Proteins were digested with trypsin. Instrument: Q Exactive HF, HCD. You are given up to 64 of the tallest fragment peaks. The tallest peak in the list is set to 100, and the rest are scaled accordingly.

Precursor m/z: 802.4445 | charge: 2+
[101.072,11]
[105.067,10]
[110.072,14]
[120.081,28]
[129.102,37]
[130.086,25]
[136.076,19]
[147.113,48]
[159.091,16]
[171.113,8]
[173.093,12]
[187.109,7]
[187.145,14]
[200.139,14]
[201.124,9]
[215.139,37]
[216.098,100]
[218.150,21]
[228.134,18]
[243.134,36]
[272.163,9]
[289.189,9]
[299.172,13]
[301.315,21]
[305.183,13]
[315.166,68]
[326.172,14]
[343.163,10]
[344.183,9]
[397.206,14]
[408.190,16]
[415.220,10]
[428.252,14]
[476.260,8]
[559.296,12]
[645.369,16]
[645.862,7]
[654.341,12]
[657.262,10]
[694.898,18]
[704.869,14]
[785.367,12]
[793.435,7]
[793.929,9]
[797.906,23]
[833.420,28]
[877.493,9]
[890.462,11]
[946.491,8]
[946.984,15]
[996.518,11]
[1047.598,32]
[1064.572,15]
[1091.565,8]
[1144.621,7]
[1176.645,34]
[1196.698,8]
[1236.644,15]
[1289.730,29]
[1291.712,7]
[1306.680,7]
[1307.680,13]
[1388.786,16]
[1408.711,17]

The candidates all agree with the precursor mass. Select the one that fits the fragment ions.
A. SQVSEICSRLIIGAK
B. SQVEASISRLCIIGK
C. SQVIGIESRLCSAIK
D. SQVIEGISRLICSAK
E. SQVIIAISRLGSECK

D, which is SQVIEGISRLICSAK.

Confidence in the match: 0.99
Fragment matches:
147.11  y1 +K
218.15  y2 +A
305.18  y3 +S
408.19  y4 +C
877.49  y8
1047.60  y10 +GI
1176.65  y11 +E
1289.73  y12 +I
645.37  y12++
1388.79  y13 +V
694.90  y13++
216.10  b2 +SQ
315.17  b3 +V
428.25  b4 +I
1196.70  b11
129.10  y1-H2O
130.09  y1-NH3
200.14  y2-H2O
201.12  y2-NH3
793.44  precursor-H2O++
793.93  precursor-NH3++
171.11  int GI
215.14  int IE-CO
228.13  int QV
243.13  int IE
101.07  imm(Q)